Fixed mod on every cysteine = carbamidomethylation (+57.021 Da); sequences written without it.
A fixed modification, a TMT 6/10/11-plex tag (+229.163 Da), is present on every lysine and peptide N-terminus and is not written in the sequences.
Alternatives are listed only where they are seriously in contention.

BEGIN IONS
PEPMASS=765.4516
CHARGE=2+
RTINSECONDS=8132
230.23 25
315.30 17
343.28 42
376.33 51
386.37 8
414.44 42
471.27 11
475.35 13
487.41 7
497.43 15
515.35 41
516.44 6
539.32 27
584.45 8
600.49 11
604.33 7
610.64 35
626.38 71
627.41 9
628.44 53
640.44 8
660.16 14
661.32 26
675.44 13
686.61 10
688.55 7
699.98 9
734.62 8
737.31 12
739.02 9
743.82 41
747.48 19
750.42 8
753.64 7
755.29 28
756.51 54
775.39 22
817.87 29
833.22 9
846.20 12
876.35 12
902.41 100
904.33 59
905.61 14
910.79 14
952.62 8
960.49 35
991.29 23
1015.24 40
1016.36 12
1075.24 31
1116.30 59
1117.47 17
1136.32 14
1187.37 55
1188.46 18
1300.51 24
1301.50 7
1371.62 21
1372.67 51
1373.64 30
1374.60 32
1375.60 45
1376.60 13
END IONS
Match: LATLFESYK (prob. 99%)
Mods: only the fixed ones | Formula: C67[13C]8H118N12[15N]2O19 | Monoisotopic mass: 1528.8907 Da | Share of listed intensity explained: 56% | Bond coverage: 8 of 8 | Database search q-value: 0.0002 | Protein's organism: Homo sapiens | Stretches of unproven order: none
Peak identities: a1 (315.30), b1 (343.28), y1 (376.33), a2 (386.37), b2 (414.44), a3 (487.41), b3-H2O (497.43), b3 (515.35), b3 isotope (516.44), y2 (539.32), y3 (626.38), y3 isotope (627.41), b4 (628.44), y4-H2O (737.31), a5 (747.48), y4 (755.29), precursor-H2O++ (756.51), b5 (775.39), y5 (902.41), b6 (904.33), y6 (1015.24), y6 isotope (1016.36), y7 (1116.30), y7 isotope (1117.47), y8 (1187.37), y8 isotope (1188.46)

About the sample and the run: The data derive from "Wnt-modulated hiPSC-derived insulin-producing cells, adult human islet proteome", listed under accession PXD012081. The sample derives from Homo sapiens. The sample: run type: fraction series; material: hiPSC-derived pancreatic endocrine cells and adult pancreatic islets (mixed in TMT pool); extract: basic pH reversed-phase peptide fraction. The peptides come from proteins digested with trypsin. Acquisition details: instrument Orbitrap Fusion, fragmentation CID. Low-resolution MS/MS; allow 0.5 m/z on fragment masses.